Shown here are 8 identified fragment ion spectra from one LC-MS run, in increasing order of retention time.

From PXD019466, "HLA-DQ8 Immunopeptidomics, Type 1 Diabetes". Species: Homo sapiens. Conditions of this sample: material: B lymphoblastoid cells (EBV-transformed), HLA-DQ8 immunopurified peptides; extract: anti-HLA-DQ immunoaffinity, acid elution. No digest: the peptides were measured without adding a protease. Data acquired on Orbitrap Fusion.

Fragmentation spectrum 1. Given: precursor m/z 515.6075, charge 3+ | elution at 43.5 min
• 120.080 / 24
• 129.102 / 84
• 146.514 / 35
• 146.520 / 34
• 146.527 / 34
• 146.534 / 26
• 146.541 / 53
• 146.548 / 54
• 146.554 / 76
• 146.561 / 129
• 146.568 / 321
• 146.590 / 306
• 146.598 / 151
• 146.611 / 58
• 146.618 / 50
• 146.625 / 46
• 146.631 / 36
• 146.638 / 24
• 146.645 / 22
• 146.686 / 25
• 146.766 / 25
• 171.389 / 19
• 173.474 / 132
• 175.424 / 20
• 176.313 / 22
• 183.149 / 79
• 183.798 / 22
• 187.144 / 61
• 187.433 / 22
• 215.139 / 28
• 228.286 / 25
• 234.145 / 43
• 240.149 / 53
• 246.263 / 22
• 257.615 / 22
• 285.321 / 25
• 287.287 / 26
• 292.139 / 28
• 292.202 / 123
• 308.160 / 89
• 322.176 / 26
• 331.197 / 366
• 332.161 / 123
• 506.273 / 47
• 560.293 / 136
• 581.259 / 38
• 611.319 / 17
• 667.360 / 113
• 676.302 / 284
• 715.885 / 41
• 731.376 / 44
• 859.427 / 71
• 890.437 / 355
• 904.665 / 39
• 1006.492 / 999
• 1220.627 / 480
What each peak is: 120.080 is immonium F, 129.102 is y1-H2O, 187.144 is internal IT-CO, 215.139 is internal IT, 234.145 is y2, 308.160 is b3-NH3, 331.197 is y3, 560.293 is y9^2, 667.360 is y11^2, 715.885 is y12^2, 859.427 is y7, 1006.492 is y8, 1220.627 is y10
Peptide call: NPITIFQERDPSK 99%

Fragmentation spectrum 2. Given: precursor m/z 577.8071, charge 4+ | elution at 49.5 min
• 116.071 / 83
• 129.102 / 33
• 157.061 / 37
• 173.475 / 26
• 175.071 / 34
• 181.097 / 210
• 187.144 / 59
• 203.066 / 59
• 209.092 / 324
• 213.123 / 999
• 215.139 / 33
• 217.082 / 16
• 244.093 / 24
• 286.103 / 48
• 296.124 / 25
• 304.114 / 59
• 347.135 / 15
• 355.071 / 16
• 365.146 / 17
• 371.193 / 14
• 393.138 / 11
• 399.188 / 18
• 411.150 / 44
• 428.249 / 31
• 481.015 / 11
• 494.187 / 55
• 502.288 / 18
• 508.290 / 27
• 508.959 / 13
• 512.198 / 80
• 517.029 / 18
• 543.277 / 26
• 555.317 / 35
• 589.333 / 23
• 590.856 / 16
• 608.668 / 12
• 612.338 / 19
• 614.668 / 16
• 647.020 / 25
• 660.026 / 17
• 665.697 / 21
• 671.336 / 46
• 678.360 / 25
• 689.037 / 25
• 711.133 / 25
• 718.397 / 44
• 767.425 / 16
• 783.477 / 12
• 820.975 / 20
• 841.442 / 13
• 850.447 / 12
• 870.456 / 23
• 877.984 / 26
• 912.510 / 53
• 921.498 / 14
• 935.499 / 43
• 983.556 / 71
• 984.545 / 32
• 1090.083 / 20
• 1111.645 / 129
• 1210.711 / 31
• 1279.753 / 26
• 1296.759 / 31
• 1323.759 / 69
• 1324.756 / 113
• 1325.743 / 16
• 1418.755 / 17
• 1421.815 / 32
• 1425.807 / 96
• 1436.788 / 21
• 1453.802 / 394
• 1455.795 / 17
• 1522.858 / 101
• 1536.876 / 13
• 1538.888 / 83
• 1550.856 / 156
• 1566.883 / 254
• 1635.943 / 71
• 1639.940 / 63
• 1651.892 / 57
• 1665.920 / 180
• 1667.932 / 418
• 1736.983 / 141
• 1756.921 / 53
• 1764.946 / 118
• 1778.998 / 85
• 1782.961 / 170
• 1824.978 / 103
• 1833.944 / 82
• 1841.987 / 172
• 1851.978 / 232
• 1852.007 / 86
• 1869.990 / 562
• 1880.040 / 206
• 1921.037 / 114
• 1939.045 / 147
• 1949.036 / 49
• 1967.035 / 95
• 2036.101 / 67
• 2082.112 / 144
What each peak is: 116.071 is y1, 209.092 is b2-H2O, 213.123 is y2, 286.103 is internal SDT-H2O, 296.124 is b3-H2O, 304.114 is internal SDT, 411.150 is b4-H2O, 428.249 is internal KEGI, 512.198 is b5-H2O, 589.333 is y11-H2O^2, 665.697 is y18^3, 1090.083 is y20^2, 1323.759 is y12, 1536.876 is y14, 1665.920 is y15, 1778.998 is y16, 1880.040 is y17, 2082.112 is y19
Peptide call: EPSDTIENVKAKIQDKEGIPP 99%

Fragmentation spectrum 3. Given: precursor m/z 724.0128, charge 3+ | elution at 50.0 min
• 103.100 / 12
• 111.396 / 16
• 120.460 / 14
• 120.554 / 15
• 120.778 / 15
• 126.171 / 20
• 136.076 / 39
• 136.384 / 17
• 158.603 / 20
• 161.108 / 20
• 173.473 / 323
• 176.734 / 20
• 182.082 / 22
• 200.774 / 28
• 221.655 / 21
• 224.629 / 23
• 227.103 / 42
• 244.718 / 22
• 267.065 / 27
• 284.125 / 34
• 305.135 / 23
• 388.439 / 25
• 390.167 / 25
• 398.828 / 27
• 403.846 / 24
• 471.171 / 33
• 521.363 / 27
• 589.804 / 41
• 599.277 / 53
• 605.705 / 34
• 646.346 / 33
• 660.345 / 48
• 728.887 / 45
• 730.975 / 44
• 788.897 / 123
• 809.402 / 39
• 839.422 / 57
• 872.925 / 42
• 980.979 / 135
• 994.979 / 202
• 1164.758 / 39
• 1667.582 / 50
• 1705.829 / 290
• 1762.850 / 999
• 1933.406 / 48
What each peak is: 136.076 is immonium Y, 182.082 is y1, 227.103 is internal EP, 284.125 is internal EGP, 390.167 is y3-H2O, 599.277 is b5, 660.345 is b11^2, 788.897 is b13^2, 872.925 is b15-H2O^2, 994.979 is b17^2, 1705.829 is b14, 1762.850 is b15
Peptide call: SPREEPRAPWIEQEGPEY 90%

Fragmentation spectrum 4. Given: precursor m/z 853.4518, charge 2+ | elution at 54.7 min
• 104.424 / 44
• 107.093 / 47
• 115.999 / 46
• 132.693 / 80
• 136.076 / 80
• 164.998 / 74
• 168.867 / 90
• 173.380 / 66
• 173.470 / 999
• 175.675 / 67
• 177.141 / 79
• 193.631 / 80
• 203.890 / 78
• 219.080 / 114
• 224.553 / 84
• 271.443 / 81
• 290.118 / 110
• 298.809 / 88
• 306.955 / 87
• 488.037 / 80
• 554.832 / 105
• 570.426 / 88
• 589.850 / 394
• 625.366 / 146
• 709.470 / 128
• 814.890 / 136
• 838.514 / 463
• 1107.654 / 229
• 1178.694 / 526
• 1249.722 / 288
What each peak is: 136.076 is immonium Y, 219.080 is internal AM(+15.99), 290.118 is internal AAM(+15.99), 589.850 is b11^2, 625.366 is b12^2, 709.470 is b6, 838.514 is b7, 1107.654 is b10, 1178.694 is b11, 1249.722 is b12
Peptide call: ILRVINEPTAAAM(+15.99)AYG 90%

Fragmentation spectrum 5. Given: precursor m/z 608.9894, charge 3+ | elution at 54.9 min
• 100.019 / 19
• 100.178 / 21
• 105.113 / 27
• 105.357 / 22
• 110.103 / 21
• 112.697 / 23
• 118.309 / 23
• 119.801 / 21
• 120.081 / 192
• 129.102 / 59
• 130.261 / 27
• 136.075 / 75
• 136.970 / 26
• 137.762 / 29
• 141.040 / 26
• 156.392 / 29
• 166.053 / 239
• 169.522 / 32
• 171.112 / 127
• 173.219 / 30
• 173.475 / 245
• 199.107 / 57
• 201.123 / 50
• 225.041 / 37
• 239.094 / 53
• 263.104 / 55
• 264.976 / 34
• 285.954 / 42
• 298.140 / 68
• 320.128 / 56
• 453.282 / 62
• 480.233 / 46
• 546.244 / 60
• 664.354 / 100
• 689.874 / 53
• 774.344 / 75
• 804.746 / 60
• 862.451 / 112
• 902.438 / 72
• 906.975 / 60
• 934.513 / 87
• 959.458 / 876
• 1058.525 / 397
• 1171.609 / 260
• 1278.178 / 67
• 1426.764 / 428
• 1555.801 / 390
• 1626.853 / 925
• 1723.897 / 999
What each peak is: 120.081 is immonium F, 136.075 is immonium Y, 171.112 is a2, 199.107 is b2, 298.140 is internal PAE, 480.233 is y8^2, 664.354 is y12^2, 774.344 is y6, 862.451 is y16^2, 902.438 is y7, 959.458 is y8, 1058.525 is y9, 1171.609 is y10, 1426.764 is y13, 1555.801 is y14, 1626.853 is y15, 1723.897 is y16
Peptide call: TPAEVGVLVGKDRSSFY 99%

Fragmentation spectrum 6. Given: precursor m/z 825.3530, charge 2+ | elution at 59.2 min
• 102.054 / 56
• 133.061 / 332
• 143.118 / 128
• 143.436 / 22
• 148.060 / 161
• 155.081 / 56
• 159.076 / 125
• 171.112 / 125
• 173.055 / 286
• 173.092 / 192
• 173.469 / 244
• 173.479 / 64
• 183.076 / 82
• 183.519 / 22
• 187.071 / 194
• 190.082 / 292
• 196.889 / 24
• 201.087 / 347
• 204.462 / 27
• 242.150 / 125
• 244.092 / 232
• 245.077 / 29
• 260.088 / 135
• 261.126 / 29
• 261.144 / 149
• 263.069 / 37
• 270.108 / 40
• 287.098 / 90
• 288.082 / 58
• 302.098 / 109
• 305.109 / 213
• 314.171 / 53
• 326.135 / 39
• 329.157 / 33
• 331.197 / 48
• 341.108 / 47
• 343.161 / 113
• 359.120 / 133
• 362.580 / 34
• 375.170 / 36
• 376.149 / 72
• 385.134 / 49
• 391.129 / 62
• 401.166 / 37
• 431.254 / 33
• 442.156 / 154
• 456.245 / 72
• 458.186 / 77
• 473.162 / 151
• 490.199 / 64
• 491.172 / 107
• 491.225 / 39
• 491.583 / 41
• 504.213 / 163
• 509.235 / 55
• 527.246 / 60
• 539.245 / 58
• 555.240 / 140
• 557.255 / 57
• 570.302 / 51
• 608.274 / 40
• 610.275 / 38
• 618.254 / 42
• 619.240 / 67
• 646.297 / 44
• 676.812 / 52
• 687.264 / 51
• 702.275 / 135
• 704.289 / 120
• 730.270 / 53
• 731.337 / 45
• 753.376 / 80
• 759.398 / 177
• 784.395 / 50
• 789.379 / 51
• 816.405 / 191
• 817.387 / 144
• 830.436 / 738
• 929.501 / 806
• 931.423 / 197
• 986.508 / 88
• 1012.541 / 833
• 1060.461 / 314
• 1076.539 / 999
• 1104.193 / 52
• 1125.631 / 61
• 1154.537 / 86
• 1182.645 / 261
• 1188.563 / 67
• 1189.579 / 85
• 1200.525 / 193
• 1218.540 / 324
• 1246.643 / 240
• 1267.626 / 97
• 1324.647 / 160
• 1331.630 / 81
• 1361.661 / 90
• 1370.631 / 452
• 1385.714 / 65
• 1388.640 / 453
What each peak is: 102.054 is immonium E, 133.061 is y1, 173.055 is y2-NH3, 173.092 is a2, 183.076 is b2-H2O, 190.082 is y2, 201.087 is b2, 244.092 is internal ADG, 287.098 is y3-H2O, 288.082 is y3-NH3, 302.098 is internal DAD, 305.109 is y3, 314.171 is b3, 343.161 is internal NEV, 359.120 is y4-NH3, 375.170 is internal M(+15.99)IN, 376.149 is y4, 391.129 is internal QDM(+15.99), 401.166 is internal VDAD, 456.245 is internal INEV, 458.186 is internal NEVD, 473.162 is y5-H2O, 490.199 is internal DM(+15.99)IN, 491.172 is y5, 504.213 is internal LQDM(+15.99), 539.245 is b5-H2O, 557.255 is b5, 687.264 is b6-NH3, 704.289 is b6, 753.376 is b7-CH4SO, 931.423 is b8, 1060.461 is b9
Peptide call: AELQDM(+15.99)INEVDADGN 99%
Probable second peptide in the scan: EASDGIM(+15.99)VARGDLGIE (2+), giving 148.060 is y1, 261.144 is y2, 759.398 is y7, 830.436 is y8, 929.501 is y9, 1076.539 is y10, 1218.540 is b12, 1246.643 is y12, 1331.630 is b13, 1388.640 is b14

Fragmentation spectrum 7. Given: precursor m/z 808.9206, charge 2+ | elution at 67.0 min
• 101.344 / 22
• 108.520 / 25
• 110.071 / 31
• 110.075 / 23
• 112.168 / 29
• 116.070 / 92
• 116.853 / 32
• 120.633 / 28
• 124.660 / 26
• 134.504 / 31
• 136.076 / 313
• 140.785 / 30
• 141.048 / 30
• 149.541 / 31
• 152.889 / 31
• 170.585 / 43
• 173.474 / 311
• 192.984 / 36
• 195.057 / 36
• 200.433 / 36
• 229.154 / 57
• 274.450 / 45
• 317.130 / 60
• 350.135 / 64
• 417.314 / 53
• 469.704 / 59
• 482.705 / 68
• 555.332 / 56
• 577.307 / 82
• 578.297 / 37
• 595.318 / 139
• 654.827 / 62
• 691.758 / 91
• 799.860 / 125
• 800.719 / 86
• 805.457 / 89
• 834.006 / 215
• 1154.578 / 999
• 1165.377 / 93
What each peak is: 110.071 is immonium H, 116.070 is y1, 136.076 is immonium Y, 229.154 is y2, 350.135 is internal YEG, 577.307 is b6-H2O, 595.318 is b6, 805.457 is b8, 1154.578 is b11
Peptide call: GVTHTVPIYEGYALP 90%

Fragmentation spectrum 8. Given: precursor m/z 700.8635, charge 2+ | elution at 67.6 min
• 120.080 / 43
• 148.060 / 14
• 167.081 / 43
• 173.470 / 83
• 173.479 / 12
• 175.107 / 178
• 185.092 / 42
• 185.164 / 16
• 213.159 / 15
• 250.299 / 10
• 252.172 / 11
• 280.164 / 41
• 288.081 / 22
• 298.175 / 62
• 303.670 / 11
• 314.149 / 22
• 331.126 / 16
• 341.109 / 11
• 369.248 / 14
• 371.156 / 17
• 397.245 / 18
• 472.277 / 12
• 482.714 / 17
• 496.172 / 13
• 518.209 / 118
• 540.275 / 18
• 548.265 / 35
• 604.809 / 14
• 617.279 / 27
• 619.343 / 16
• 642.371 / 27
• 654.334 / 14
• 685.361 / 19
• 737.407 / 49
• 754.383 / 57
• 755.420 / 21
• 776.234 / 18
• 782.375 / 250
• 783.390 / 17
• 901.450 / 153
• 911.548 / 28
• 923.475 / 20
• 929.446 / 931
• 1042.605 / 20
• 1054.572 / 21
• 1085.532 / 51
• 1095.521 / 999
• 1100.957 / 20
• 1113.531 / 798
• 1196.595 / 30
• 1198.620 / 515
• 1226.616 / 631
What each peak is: 120.080 is immonium F, 167.081 is internal PS-H2O, 175.107 is y2, 185.092 is internal PS, 185.164 is internal IV-CO, 213.159 is internal IV, 280.164 is internal PSI-H2O, 288.081 is b3, 298.175 is internal PSI, 341.109 is b4-H2O, 397.245 is internal PSIV, 472.277 is y5, 548.265 is b11-H2O^2, 604.809 is b12-H2O^2, 619.343 is y6, 654.334 is b13-H2O^2, 754.383 is a8, 782.375 is b8, 901.450 is a9, 929.446 is b9, 1042.605 is y10, 1085.532 is a11, 1095.521 is b11-H2O, 1113.531 is b11, 1198.620 is a12, 1226.616 is b12
Peptide call: GDDAPRAVFPSIVG 90%